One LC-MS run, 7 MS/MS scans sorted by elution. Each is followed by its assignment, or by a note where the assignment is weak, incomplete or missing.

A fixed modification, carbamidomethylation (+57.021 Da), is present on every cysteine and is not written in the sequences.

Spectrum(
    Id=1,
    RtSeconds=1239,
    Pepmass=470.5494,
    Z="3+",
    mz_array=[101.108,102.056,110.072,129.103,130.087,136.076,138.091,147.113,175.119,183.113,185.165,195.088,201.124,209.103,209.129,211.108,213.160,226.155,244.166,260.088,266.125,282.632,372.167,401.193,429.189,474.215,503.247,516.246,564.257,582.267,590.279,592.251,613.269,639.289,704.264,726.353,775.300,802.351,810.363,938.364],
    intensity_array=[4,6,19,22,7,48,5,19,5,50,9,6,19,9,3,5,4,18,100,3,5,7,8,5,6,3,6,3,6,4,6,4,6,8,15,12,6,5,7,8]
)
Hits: {"EVYAHGYSSGDPK": 0.99}
Peak identities: 101.108: immonium K, 102.056: a1, 110.072: immonium H, 129.103: y1-H2O, 130.087: y1-NH3, 136.076: immonium Y, 147.113: y1, 195.088: internal-HG, 201.124: a2, 209.103: internal-AH, 211.108: b2-H2O, 226.155: y2-H2O, 244.166: y2, 260.088: internal-SGD, 266.125: internal-AHG, 372.167: internal-YAH, 429.189: internal-YAHG, 474.215: y9(2+), 503.247: y5, 582.267: b5-H2O, 590.279: y6, 639.289: b6-H2O, 802.351: b7-H2O, 810.363: y8

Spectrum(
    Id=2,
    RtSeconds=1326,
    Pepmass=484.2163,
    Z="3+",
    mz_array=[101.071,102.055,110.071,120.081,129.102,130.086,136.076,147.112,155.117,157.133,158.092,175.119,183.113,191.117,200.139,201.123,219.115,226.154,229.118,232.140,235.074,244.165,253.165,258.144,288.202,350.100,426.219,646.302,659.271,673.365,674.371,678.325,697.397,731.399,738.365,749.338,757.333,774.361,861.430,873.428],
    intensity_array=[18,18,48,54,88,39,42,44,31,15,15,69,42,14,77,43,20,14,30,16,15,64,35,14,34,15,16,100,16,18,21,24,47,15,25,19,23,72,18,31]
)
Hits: {"LDSDM[Oxidation]VQYGGHGR": 0.99}
Peak identities: 101.071: immonium Q, 110.071: immonium H, 136.076: immonium Y, 158.092: y1-NH3, 175.119: y1, 201.123: a2, 229.118: b2, 232.140: y2, 350.100: internal-SDM[Oxidation], 426.219: y4, 646.302: y6, 659.271: b6-H2O, 757.333: y7-NH3, 774.361: y7, 873.428: y8

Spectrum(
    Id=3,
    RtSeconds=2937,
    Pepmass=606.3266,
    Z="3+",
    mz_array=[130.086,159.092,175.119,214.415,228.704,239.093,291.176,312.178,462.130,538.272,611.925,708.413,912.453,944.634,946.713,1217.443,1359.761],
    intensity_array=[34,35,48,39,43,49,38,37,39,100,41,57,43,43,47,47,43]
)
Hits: {"LNRPQVITDELPEHR": 0.90}
Peak identities: 175.119: y1, 312.178: y2, 538.272: y4, 708.413: b6

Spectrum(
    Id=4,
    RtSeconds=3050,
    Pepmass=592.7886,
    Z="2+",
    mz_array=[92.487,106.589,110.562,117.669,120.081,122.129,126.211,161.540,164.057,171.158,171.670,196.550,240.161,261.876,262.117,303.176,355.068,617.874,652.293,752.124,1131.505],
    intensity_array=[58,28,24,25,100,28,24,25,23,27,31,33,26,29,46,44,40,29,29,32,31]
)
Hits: {"FNASIAYDQR": 0.90}
Peak identities: 120.081: immonium F, 262.117: b2, 303.176: y2, 652.293: y5

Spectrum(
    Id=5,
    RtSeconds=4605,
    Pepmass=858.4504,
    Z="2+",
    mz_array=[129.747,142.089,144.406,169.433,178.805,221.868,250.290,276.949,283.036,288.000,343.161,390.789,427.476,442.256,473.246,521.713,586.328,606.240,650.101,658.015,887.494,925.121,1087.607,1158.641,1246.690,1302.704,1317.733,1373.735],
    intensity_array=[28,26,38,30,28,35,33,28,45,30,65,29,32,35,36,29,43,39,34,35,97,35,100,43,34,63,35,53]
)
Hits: {"VDQAGSASITTVLSNPR": 0.90}
Peak identities: 343.161: b3, 473.246: y4, 586.328: y5, 887.494: y8, 1087.607: y10, 1158.641: y11, 1302.704: y13, 1373.735: y14

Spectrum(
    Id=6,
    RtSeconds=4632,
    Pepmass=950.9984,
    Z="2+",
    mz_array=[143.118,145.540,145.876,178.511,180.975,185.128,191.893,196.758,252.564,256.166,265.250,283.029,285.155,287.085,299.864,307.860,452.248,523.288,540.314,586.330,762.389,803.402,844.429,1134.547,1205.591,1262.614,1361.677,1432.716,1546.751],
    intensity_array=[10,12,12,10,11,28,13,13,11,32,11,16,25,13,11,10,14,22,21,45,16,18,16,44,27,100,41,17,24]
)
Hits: {"LAAVNAVGAGQFSEPTNVR": 0.99}
Peak identities: 185.128: b2, 256.166: b3, 285.155: internal-AVN, 452.248: b5-NH3, 523.288: b6-NH3, 540.314: b6, 586.330: y5, 1134.547: y10, 1205.591: y11, 1262.614: y12, 1361.677: y13, 1432.716: y14, 1546.751: y15

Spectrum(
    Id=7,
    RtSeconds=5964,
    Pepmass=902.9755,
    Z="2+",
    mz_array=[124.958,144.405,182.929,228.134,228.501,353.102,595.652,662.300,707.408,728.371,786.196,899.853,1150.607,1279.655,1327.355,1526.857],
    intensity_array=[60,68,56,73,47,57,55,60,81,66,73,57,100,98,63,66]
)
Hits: {"VQGGALEDSQLVSGVAFK": 0.60, "none of these": 0.40}
Peak identities: 228.134: b2, 707.408: y7, 1150.607: y11, 1279.655: y12

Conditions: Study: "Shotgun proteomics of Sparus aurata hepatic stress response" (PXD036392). The material is from Sparus aurata. Proteins were proteolysed with trypsin. Note that the instrument was Q Exactive.